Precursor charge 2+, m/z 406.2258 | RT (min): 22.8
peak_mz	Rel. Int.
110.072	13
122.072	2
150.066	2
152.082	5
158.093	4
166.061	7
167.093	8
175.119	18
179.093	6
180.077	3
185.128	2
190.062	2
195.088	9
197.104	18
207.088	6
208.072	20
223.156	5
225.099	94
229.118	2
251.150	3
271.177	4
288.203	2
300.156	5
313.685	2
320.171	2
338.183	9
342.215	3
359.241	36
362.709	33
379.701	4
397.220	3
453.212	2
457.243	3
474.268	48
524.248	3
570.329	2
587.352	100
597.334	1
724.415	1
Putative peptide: SHIDALR
Chance of being right: 99%
Runners-up: none in contention
Modifications: none
Precursor error: +2.8 ppm
Species: Homo sapiens
Order taken from the database: none
Peak assignments:
110.072  H immonium
158.093  y1-17
175.119  y1
185.128  int. AL
197.104  a2
207.088  b2-18
223.156  int. HI-28
225.099  b2
229.118  int. ID
251.150  int. HI
271.177  y2-17
288.203  y2
300.156  int. IDA
320.171  b3-18
338.183  b3
342.215  y3-17
359.241  y3
362.709  y6^2
397.220  parent-18^2
453.212  b4
457.243  y4-17
474.268  y4
524.248  b5
570.329  y5-17
587.352  y5
724.415  y6

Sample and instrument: Biological source: Homo sapiens. The peptides come from proteins digested with trypsin. Fragmented using HCD.